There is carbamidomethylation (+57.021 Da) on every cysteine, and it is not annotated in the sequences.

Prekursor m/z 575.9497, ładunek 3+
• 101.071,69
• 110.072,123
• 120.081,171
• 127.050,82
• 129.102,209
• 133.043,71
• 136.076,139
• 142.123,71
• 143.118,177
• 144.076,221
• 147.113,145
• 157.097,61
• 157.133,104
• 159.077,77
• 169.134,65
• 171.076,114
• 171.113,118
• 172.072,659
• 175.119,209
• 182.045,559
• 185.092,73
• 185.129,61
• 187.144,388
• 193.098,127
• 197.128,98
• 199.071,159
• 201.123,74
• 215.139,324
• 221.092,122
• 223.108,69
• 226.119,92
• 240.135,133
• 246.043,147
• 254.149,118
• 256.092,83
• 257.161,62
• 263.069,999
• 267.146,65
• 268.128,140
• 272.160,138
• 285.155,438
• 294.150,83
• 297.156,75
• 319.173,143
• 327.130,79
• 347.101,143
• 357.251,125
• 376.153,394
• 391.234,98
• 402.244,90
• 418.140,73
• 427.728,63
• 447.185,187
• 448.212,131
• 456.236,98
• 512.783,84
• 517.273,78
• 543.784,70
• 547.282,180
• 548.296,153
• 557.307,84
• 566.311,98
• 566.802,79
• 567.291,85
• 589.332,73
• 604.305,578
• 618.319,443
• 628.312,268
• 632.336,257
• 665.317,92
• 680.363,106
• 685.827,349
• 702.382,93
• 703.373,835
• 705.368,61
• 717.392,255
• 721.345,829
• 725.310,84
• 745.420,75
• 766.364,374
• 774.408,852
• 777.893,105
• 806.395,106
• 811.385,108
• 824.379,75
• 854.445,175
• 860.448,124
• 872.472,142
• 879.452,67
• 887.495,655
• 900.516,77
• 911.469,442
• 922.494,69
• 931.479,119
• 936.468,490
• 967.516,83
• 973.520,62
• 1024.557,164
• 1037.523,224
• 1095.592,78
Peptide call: NGLADCALGHVAVEGSR (99%)
Modifications: only the fixed ones
Formula: C70H116N24O25S
Error: +0.5 ppm
Bond coverage: 15 of 16
Peak identities:
- 175.119: y1
- 319.173: y3
- 448.212: y4
- 547.282: y5
- 618.319: y6
- 717.392: y7
- 854.445: y8
- 427.728: y8++
- 911.469: y9
- 456.236: y9++
- 1024.557: y10
- 512.783: y10++
- 1095.592: y11
- 548.296: y11++
- 628.312: y12++
- 685.827: y13++
- 721.345: y14++
- 777.893: y15++
- 806.395: y16++
- 172.072: b2
- 285.155: b3
- 267.146: b3-H2O
- 268.128: b3-NH3
- 144.076: a2
- 257.161: a3
- 347.101: int. ADC
- 418.140: int. ADCA
- 110.072: H immonium
- 133.043: C(cam) immonium
Further peaks fit a co-eluting peptide: DM(ox)LAVSDNLR, charge 2, m/z 575.28; its peaks: b2 263.069, b3 376.153, y3 402.244, y4 517.273, y5 604.305, y6 703.373, y7 774.408, y8 887.495

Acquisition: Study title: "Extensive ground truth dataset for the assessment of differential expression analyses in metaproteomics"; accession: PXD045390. The digestion used trypsin. The instrument was Orbitrap Exploris 480, and the fragmentation method was HCD.